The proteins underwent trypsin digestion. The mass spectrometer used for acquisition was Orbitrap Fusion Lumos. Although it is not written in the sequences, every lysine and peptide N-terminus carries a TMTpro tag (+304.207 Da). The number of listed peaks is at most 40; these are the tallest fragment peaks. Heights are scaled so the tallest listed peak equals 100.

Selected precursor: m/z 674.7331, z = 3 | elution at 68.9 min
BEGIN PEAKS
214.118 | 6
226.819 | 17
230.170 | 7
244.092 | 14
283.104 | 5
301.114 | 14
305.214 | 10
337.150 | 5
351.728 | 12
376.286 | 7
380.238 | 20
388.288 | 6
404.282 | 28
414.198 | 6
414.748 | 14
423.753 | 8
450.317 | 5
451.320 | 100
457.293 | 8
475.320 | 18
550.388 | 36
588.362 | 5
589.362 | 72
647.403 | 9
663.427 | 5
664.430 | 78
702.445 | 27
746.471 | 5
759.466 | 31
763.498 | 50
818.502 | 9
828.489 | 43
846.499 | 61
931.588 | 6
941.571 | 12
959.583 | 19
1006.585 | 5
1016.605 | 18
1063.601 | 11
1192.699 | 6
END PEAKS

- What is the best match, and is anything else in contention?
  VANLGSLGDQVNVK - near certain

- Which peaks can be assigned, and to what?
  y(1) 451.320, y(3) 664.430, b(3) 589.362, b(6) 846.499, y(4) 763.498, b(6)-H2O 828.489, y(2) 550.388, b(5) 759.466, b(1) 404.282, b(4) 702.445, b(7) 959.583, b(2) 475.320, b(8) 1016.605, internal-DQ 244.092, internal-GDQ 301.114, b(7)-H2O 941.571, y(7) 1063.601, intact tag 305.214, a(6) 818.502, y(3)-NH3 647.403, a(1) 376.286, a(7) 931.588, internal-VN 214.118, internal-LGDQ 414.198, y(6) 1006.585, y(4)-NH3 746.471

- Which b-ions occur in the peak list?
  b1, b2, b3, b4, b5, b6, b7 and b8.